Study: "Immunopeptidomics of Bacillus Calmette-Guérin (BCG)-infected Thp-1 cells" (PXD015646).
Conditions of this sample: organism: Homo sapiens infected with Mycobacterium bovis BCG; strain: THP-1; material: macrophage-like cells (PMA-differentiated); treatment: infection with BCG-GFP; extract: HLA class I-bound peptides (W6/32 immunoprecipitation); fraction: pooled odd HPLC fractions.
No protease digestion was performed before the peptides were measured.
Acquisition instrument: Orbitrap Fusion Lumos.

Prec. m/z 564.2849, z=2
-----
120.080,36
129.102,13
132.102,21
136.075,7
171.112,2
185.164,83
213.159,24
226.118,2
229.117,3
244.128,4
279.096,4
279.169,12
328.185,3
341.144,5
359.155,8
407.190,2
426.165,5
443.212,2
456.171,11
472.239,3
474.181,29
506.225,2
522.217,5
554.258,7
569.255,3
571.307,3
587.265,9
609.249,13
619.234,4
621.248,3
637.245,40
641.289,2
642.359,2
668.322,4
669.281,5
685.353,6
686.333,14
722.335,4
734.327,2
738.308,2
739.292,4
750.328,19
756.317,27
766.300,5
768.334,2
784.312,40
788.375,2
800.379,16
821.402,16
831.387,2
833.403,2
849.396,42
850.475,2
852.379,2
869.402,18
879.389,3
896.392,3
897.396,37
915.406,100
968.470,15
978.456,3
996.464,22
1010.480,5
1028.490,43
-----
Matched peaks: 132.102 -> y1 +L; 279.169 -> y2 +F; 685.353 -> y5 +KDY; 800.379 -> y6 +D; 915.406 -> y7 +D; 1028.490 -> y8 +L; 213.159 -> b2 +VL; 328.185 -> b3 +D; 443.212 -> b4 +D; 571.307 -> b5 +K; 686.333 -> b6 +D; 849.396 -> b7 +Y; 996.464 -> b8 +F; 897.396 -> y7-H2O; 1010.480 -> y8-H2O; 668.322 -> b6-H2O; 831.387 -> b7-H2O; 978.456 -> b8-H2O; 185.164 -> a2; 821.402 -> a7; 968.470 -> a8; 229.117 -> internal LD; 244.128 -> internal DK; 279.096 -> internal DY; 359.155 -> internal DDK; 407.190 -> internal KDY; 426.165 -> internal DYF; 472.239 -> internal LDDK; 474.181 -> internal DDKD; 522.217 -> internal DKDY; 554.258 -> internal KDYF; 120.080 -> Imm-F; 136.075 -> Imm-Y
Plausible peptides:
1. VLDDKDYFL (prob. 0.99)
Precursor mass error: +0.5 ppm
Explained intensity: 69%
Backbone bonds with an ion: 8 of 8
From protein: 10 kDa heat shock protein, mitochondrial (HSPE1, P61604)
Position in protein: 82-90
Order not shown by the fragments: none